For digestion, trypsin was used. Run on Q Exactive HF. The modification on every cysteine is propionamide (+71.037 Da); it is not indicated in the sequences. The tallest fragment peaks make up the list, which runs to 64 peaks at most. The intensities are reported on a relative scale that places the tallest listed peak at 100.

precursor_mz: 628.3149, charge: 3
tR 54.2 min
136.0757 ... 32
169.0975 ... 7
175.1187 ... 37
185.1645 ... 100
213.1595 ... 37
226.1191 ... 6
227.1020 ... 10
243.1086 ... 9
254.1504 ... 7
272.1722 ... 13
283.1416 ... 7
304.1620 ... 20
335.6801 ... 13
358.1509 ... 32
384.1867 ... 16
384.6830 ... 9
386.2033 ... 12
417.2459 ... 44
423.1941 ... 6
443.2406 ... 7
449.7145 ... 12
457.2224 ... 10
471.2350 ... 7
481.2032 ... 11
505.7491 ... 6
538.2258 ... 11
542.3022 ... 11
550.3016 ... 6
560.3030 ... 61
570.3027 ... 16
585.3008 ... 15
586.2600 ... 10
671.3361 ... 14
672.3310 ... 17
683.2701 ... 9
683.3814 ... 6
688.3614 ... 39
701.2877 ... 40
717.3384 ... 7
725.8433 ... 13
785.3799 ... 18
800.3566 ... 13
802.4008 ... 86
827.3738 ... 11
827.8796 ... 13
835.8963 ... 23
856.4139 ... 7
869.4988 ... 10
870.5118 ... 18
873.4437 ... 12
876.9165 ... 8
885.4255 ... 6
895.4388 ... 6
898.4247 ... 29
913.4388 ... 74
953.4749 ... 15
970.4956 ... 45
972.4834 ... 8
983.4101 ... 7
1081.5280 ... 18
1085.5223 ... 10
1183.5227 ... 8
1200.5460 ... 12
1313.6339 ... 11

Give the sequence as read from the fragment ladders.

The neutral mass is 1881.923 Da for the 3+ precursor at m/z 628.3149.

y series, C-terminal residue first, counted from water plus a proton (19.018):
y1 175.1187: +156.1009 = R
y2 304.1620: +129.0433 = E
y3 417.2459: +113.0839 = L/I
y4 560.3030: +143.0571 = E(+14.02)
y5 688.3614: +128.0584 = Q
y6 802.4008: +114.0394 = N
y7 873.4437: +71.0429 = A
y8 970.4956: +97.0519 = P
y9 1085.5223: +115.0267 = D
y10 1200.5460: +115.0237 = D
y11 1313.6339: +113.0879 = L/I
Subtracting the last y ion from MH+: 569.30 = residues not identified by this step

b ions in order from the N-terminus, measured from a proton (1.007):
b2 213.1595: +212.1522 = a gap (could be L/I + V, in either order)
b 570.3027: +357.1432 = residues not identified by this step
b 683.3814: +113.0787 = L/I
b 913.4388: +230.0574 = a gap consistent with D + D
b 1081.5280: +168.0892 = a gap (could be A + P, in either order)

Partial sequence: {212.1522}{357.1432}LDDPANQE(+14.02)LER. L stands for leucine or isoleucine, which have the same mass.

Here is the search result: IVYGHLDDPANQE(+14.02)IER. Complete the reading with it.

- IV: calculated 212.152, observed 212.1522
- YGH: calculated 357.144, observed 357.1432
Calculated mass 1881.922 Da; observed 1881.923 Da.

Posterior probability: 0.90
Matched peaks:
185.16  a2
802.40  y6
913.44  b8
560.30  y4
970.50  y8
417.25  y3
688.36  y5
213.16  b2
175.12  y1
358.15  int YGH
136.08  immonium Y
835.90  y14^2
304.16  y2
785.38  y6-NH3
1081.53  b10
570.30  b5
953.47  y8-NH3
671.34  y5-NH3
335.68  y5-H2O^2
725.84  y12^2
827.88  y14-NH3^2 M+1
1200.55  y10
873.44  y7
481.20  int HLDD
1313.63  y11
827.37  y14-NH3^2
1085.52  y9
457.22  b8^2
243.11  int NQ
1183.52  y10-NH3
876.92  y15-NH3^2
856.41  y7-NH3
283.14  int PAN
471.24  int YGHL
169.10  int PA
717.34  y12-NH3^2
895.44  b8-H2O
885.43  y15^2
683.38  b6
505.75  b9^2